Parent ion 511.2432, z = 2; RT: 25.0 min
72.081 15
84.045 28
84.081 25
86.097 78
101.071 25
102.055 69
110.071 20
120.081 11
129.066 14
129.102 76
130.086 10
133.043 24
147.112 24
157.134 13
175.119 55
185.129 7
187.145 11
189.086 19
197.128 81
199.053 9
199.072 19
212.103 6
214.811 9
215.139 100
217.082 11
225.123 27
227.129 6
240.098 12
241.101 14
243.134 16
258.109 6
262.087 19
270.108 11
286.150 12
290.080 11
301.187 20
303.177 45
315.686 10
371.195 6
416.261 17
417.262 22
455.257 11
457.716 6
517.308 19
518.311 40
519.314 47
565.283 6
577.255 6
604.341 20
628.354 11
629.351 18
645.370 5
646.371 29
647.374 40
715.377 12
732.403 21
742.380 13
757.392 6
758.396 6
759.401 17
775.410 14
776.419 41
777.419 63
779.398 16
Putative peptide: C(cam)EQGFVGPK 90%
Mods: carbamidomethylation on C1; Calculated mass: 1020.4699 Da; Matched intensity: 28%; Cleavages seen: 4 of 8; From protein: Fascin-like domain-containing protein (100120455, A0A7M7G902); Protein positions: 411-419; Measured neutral mass: 1020.472 Da; Residues whose order the peaks leave open: C1-E2, G4-V6, G7-P8
Fragment assignments: 147.112: y1, 301.187: y3, 604.341: y6, 732.403: y7, 290.080: b2, 129.102: y1-H2O, 130.086: y1-NH3, 715.377: y7-NH3, 133.043: a1, 262.087: a2, 72.081: V immonium, 84.045: E-H2O immonium, 84.081: K-NH3 immonium, 101.071: Q immonium, 102.055: E immonium, 120.081: F immonium

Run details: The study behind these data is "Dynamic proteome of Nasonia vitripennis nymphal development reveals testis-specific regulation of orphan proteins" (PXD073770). The sample was sourced from Nasonia vitripennis. Proteins were proteolysed with trypsin. The experiment used Q Exactive HF as its mass spectrometer.